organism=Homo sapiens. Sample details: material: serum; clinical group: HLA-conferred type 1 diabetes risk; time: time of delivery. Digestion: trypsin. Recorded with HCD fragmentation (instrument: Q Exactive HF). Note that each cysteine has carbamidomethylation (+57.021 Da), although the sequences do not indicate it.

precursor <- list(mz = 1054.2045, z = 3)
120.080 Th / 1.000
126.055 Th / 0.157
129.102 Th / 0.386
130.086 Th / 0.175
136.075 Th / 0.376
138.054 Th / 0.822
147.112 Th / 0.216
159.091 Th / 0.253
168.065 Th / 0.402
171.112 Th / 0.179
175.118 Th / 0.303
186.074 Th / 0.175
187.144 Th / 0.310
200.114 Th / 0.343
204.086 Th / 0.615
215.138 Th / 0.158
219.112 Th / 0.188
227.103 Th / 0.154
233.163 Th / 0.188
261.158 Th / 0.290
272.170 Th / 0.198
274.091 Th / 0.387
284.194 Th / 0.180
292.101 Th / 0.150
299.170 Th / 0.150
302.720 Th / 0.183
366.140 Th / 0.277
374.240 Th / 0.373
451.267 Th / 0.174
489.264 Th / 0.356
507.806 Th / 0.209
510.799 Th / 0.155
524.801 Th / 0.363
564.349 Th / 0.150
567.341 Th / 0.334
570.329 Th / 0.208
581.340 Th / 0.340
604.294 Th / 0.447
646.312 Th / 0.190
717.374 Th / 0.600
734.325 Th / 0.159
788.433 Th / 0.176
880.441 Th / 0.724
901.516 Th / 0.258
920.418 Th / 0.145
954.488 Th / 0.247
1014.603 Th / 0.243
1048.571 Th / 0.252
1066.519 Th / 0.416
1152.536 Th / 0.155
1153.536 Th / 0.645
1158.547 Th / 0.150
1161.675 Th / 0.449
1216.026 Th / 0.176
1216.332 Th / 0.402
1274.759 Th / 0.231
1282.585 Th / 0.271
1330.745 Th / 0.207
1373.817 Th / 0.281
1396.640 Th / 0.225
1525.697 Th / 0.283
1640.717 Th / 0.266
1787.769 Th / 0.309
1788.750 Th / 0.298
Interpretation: RK(+43.01)LEFALLFLVFDENESWYLDDNIK
Match confidence: possible
Close rivals: (+43.01)-RKLEFALLFLVFDENESWYLDDNIK (unlikely)
The site of the modification is ambiguous.
Marked peaks (first sequence): 120.080 [immonium F], 880.441 [y7], 1153.536 [y9], 717.374 [y6], 1161.675 [b9], 604.294 [y5], 1066.519 [y8], 129.102 [y1-H2O], 136.075 [immonium Y], 374.240 [y3], 489.264 [y4], 581.340 [b9(2+)], 1787.769 [y14], 261.158 [int(LF)], 1525.697 [y12], 1373.817 [b11], 1282.585 [y10], 1640.717 [y13], 901.516 [b7], 159.091 [immonium W], 1014.603 [b8], 1274.759 [b10], 1396.640 [y11], 147.112 [y1], 507.806 [b8(2+)], 570.329 [b4], 233.163 [int(LF-CO)], 219.112 [int(FA)], 788.433 [b6], 130.086 [y1-NH3], 451.267 [b7(2+)]